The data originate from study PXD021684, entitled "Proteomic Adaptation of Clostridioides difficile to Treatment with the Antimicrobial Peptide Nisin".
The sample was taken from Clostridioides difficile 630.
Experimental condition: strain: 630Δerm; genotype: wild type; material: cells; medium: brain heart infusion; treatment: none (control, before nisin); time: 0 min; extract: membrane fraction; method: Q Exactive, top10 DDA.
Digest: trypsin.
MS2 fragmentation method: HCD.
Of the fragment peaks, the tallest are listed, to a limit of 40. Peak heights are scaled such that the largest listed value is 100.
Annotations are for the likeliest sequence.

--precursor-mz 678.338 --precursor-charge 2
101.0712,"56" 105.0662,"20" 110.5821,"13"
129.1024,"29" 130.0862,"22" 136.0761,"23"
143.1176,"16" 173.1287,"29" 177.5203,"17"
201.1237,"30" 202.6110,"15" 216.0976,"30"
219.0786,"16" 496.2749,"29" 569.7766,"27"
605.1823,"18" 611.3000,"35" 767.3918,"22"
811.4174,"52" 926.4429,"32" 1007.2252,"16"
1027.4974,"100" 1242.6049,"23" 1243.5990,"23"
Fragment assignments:
  496.2749 y4
  611.3000 y5 +D
  811.4174 y7 +SI
  926.4429 y8 +D
  1027.4974 y9 +T
  201.1237 b2 +IS
  129.1024 y1-H2O
  130.0862 y1-NH3
  173.1287 a2
  216.0976 internal-SQ
  101.0712 imm. Q
  136.0761 imm. Y
Best match: ISQTDSIDSYVK
Conf.: confident, 99%
Modified residues: none
Elemental formula: C58H94N14O23
Calculated mass: 1354.6616 Da
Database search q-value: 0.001
From protein: ABC-type transport system, permease Tn1549-like,CTn5-Orf35 (vexP3, Q187I7)
Precursor neutral mass: 1354.661 Da